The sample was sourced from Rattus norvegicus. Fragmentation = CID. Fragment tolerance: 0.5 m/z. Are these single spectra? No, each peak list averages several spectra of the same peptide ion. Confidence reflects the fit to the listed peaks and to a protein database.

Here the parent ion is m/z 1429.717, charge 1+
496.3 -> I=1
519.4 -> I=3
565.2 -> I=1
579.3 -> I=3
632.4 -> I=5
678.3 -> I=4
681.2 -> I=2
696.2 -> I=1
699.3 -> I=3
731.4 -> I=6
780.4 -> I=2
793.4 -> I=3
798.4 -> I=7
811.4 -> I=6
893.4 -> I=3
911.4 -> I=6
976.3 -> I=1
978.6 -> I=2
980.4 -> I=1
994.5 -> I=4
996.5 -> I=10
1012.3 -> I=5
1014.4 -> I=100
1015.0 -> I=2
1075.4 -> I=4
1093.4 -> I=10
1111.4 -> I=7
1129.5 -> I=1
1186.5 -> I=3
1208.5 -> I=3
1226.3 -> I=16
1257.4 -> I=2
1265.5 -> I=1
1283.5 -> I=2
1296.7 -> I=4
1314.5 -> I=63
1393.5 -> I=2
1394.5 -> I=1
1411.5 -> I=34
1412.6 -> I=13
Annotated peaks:
y7: 731.4
y10: 1014.4
y12: 1186.5
y14: 1314.5
b13: 1226.3
y10-H2O: 996.5
b10-H2O: 893.4
b11-H2O: 994.5
b12-H2O: 1093.4
b13-H2O: 1208.5
precursor-H2O: 1411.5
Proposed sequence: DGAGDPSVVLTVDGK (secure)
Calculated mass: 1428.7096 Da | Matched intensity: 72% | Species: Rattus norvegicus | Order not fixed by the main ion series: G2-A3, G4-D5, P6-V8, V9-D13, G14-K15